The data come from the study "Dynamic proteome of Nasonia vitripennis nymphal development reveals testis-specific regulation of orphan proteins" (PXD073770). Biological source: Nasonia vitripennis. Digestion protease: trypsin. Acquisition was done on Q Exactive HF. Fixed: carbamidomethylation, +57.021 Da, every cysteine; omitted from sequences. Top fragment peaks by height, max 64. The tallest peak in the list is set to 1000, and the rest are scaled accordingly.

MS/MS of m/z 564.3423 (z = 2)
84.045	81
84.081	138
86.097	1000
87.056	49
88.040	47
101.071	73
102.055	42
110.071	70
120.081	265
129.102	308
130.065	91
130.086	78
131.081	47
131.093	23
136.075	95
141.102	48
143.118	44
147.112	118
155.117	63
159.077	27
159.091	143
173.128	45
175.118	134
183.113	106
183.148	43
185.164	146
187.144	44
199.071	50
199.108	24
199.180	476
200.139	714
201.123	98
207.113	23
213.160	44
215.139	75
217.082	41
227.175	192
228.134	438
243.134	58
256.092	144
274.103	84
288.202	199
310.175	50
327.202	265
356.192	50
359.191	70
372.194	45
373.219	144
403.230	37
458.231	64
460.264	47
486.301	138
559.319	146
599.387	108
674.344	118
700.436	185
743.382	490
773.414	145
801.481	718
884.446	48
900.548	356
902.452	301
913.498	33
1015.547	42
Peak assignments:
| m/z | ion |
|---|---|
| 86.097 | immonium L/I |
| 801.481 | y7 |
| 200.139 | a2 |
| 228.134 | b2 |
| 900.548 | y8 |
| 327.202 | b3 |
| 700.436 | y6 |
| 185.164 | internal LV-28 |
| 373.219 | y3 |
| 486.301 | y4 |
| 175.118 | y1 |
| 599.387 | y5 |
| 183.113 | internal VT-18 |
| 201.123 | internal VT |
| 215.139 | internal TI |
| 356.192 | y3-17 |
| 310.175 | b3-17 |
| 87.056 | a1 |
| 173.128 | internal VT-28 |
| 187.144 | internal TI-28 |
| 213.160 | internal LV |
| 199.108 | internal PT |
Interpretation: NLVTTIIPTR - confident, 99%
Modified residues: none; Molecular formula: C50H90N14O15; Theoretical neutral mass: 1126.6710 Da; Precursor mass error: -0.9 ppm; Matched intensity: 51%; Bond coverage: 7 of 9; Protein: Diphthine--ammonia ligase (100116698, A0A7M7HJC8); Protein positions: 681-690; Taxon: Nasonia vitripennis; Precursor neutral mass: 1126.670 Da
Probably co-isolated: IIEVDGVDLR (2+), giving b2 227.175, y2 288.202, y3 403.230, y5 559.319, y6 674.344, y7 773.414, y8 902.452